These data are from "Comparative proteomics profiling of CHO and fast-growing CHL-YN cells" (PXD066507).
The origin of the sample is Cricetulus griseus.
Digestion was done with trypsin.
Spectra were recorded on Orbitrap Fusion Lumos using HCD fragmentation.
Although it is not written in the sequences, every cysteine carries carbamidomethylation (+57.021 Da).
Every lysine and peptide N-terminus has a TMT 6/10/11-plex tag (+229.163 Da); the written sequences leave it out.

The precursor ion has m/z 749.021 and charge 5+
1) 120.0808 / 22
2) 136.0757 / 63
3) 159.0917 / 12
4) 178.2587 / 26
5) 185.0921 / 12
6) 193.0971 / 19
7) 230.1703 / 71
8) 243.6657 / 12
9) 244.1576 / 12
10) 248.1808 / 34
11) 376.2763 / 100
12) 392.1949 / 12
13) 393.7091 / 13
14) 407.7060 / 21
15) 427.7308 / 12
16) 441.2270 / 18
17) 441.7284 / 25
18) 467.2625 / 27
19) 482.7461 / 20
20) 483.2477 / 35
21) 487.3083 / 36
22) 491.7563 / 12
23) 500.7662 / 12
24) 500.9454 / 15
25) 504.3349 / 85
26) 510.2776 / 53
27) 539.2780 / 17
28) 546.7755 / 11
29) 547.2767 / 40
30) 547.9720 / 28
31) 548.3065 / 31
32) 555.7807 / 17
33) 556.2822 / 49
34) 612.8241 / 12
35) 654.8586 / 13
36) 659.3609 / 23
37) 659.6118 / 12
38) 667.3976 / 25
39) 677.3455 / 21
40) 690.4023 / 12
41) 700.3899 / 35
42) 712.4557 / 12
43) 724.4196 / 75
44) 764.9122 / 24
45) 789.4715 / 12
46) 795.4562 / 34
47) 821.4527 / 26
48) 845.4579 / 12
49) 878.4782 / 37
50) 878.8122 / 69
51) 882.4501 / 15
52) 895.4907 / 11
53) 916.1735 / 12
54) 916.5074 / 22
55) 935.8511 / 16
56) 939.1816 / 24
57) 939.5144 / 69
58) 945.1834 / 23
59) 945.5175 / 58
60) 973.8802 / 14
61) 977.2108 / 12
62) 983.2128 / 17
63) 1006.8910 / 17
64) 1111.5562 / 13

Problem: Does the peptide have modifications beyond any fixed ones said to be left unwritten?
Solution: Modifications to report: none.

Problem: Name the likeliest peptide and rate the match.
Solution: EFGGGHIKDELFGTVKDDLSLAGYQK
Confidence: 99%

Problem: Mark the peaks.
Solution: 376.2763 [y1], 504.3349 [y2], 724.4196 [y4], 230.1703 [intact tag], 878.8122 [b18 3+ isotope], 136.0757 [imm. Y], 945.5175 [b20 3+ isotope], 510.2776 [b10 3+], 878.4782 [b18 3+], 487.3083 [y2-NH3], 700.3899 [b9 2+], 795.4562 [y5], 548.3065 [b11 3+ isotope], 547.9720 [b11 3+], 467.2625 [b9 3+], 821.4527 [b11 2+], 667.3976 [y3], 764.9122 [b10 2+], 945.1834 [b20 3+], 916.5074 [b19 3+ isotope], 120.0808 [imm. F], 407.7060 [b6 2+], 677.3455 [b5], 244.1576 [y2-NH3 2+], 916.1735 [b19 3+]

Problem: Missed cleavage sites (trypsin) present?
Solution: The sequence shows 2: after K8 and K16.

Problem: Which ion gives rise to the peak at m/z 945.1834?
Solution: The ion observed at m/z 945.1834 is b20 3+. It represents the first 20 residues (EFGGGHIKDELFGTVKDDLS), charge 3+.